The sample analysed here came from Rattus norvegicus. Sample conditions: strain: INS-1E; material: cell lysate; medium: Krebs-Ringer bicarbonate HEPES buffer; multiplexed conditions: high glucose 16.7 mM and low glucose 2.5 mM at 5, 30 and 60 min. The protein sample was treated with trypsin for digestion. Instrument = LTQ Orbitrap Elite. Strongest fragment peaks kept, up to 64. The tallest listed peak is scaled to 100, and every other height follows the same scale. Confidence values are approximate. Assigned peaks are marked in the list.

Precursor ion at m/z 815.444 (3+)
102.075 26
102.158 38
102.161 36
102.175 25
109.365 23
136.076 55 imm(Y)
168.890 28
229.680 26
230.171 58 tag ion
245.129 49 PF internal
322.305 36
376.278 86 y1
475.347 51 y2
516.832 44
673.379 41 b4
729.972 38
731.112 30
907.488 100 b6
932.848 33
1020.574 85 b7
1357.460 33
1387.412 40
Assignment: [TMT6plex]-ELNSYAIPFLGSDM[Oxidation]SVVK[TMT6plex]
Probability: 0.90
Not ruled out: none
PTMs: a TMT 6/10/11-plex tag on the N-terminus, oxidation on M14 and a TMT 6/10/11-plex tag on K18 | Theoretical neutral mass: 2443.3074 Da | Intensity explained: 54% | Bond coverage: 5 of 17 | Protein: Saccharopine dehydrogenase-like oxidoreductase (Sccpdh, Q6AY30) | Protein positions: 240-257 | Measured neutral mass: 2443.310 Da | Residues whose order the peaks leave open: E1-S4, Y5-A6, P8-V16